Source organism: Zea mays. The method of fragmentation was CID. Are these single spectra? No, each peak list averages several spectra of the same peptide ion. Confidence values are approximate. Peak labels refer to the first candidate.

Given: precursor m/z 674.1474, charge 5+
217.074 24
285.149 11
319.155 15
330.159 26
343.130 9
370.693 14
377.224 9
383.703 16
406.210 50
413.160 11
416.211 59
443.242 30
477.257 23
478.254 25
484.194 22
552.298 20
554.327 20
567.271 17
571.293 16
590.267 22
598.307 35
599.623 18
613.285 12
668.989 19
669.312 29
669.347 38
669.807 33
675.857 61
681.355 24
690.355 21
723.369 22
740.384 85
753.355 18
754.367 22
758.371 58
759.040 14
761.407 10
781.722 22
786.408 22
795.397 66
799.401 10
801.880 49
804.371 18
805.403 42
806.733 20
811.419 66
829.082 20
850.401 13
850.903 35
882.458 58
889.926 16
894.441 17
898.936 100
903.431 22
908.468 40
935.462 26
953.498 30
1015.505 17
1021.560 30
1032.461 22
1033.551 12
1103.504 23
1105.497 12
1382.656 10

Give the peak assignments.
  285.149 AAAA internal
  319.155 y3
  370.693 b7 2+
  406.210 b8 2+
  413.160 PEDA internal
  416.211 y4
  477.257 b10 2+
  484.194 PEDAA internal
  567.271 y17 3+
  571.293 PPAPHA internal
  590.267 y6
  598.307 b5
  599.623 y18 3+
  668.989 y20 3+
  669.312 y13 2+
  669.347 b6
  669.807 y13 2+ isotope
  723.369 b7-NH3
  740.384 b7
  753.355 y15 2+
  781.722 y24 3+
  801.880 y16 2+
  804.371 y8
  805.403 y25 3+
  811.419 b8
  829.082 y26 3+
  850.401 y17 2+
  882.458 b9
  889.926 y18-H2O 2+
  898.936 y18 2+
  903.431 y9
  935.462 b10-H2O
  953.498 b10
  1015.505 b22 2+
  1032.461 y10
  1103.504 y11

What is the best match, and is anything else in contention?
KKPEDAAAAAAAPAVHAPPPPAPHAEVDVSSPDGK
Probability correct: 99%
Not ruled out: none found